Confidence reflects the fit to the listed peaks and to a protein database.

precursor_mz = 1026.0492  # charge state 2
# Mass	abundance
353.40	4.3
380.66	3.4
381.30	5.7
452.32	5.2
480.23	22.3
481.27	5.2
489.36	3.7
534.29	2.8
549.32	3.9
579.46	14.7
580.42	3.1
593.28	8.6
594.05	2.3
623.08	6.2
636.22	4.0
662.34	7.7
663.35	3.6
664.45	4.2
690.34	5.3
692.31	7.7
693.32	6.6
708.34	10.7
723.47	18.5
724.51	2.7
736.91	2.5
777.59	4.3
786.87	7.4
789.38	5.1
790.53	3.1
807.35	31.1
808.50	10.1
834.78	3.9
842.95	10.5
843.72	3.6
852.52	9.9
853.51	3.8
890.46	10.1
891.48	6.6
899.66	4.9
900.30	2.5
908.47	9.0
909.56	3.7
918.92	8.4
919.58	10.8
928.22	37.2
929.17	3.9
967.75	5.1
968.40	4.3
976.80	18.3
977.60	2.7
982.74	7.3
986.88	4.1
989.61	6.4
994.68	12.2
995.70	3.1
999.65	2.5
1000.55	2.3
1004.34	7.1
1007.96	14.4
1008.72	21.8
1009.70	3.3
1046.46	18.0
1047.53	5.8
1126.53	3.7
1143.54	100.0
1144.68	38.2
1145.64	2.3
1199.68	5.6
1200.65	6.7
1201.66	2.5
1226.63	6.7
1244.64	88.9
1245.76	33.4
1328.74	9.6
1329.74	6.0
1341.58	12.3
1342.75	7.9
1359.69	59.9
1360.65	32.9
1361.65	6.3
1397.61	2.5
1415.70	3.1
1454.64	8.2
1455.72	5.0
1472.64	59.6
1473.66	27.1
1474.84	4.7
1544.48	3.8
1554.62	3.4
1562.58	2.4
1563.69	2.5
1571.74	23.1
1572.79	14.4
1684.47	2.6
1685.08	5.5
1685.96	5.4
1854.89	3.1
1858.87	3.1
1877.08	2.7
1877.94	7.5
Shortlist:
- VPGLLVIDTPGHESFSNLR [very high, 99%]
PTMs: none
Matched intensity: 77%
Order not shown by the fragments: G3-L4, S16-L18
Peaks accounted for: 452.32 a5, 480.23 b5, 481.27 b5 iso1, 489.36 y4, 579.46 b6, 580.42 b6 iso1, 636.22 y5, 664.45 a7, 692.31 b7, 708.34 b14^2, 723.47 y6, 724.51 y6 iso1, 736.91 y13^2, 789.38 b8-H2O, 790.53 b8-H2O iso1, 807.35 b8, 808.50 b8 iso1, 842.95 y15^2, 852.52 y7, 853.51 y7 iso1, 890.46 b9-H2O or y16-H2O^2, 908.47 b9, 909.56 b9 iso1, 918.92 y17-H2O^2, 928.22 y17^2, 976.80 y18^2, 989.61 y8, 1046.46 y9, 1047.53 y9 iso1, 1126.53 y10-NH3, 1143.54 y10, 1144.68 y10 iso1, 1199.68 b12, 1226.63 y11-H2O, 1244.64 y11, 1245.76 y11 iso1, 1328.74 b13, 1329.74 b13 iso1, 1341.58 y12-H2O, 1342.75 y12-H2O iso1, 1359.69 y12, 1360.65 y12 iso1, 1397.61 b14-H2O, 1415.70 b14, 1454.64 y13-H2O, 1472.64 y13, 1473.66 y13 iso1, 1571.74 y14, 1572.79 y14 iso1, 1854.89 y17, 1858.87 b18-H2O, 1877.08 b18

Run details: The sample under study is from Oryza sativa. Sample details: material: undifferentiated cultured cells; extract: tryptic digest. Digest: trypsin. Recorded on LTQ Orbitrap. Fragment tolerance: 0.5 m/z.